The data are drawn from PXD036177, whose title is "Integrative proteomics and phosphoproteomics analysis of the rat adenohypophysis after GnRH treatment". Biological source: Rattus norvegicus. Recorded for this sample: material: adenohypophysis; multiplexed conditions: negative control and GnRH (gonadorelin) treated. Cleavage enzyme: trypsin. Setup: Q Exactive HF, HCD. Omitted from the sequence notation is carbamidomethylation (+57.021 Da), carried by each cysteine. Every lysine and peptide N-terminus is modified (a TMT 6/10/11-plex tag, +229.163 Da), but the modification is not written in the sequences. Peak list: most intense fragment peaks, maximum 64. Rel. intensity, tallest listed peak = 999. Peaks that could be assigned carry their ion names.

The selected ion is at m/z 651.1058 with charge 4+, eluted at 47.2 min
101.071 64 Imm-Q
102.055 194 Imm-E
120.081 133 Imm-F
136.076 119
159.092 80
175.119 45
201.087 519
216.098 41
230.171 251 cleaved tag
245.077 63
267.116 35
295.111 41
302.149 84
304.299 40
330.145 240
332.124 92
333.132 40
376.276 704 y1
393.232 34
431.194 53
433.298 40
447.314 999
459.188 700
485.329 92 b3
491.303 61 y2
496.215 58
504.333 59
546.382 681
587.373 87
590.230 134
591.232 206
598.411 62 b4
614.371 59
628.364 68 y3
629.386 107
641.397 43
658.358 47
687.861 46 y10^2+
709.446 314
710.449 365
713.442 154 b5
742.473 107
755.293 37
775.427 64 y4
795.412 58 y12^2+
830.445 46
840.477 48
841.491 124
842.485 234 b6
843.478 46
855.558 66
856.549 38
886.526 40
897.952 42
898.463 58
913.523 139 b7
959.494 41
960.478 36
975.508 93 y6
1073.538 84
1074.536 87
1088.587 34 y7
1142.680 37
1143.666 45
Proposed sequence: ALALDEAVSQSAQIAEFHDK
Match confidence: very strong
Other possibilities: none found
Mass error: +3.4 ppm; Intensity explained: 28%; Cleavages seen: 13 of 19; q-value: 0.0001; From protein: Microtubule-actin cross-linking factor 1 (Macf1, D3ZHV2); Protein's organism: Rattus norvegicus; Measured neutral mass: 2600.394 Da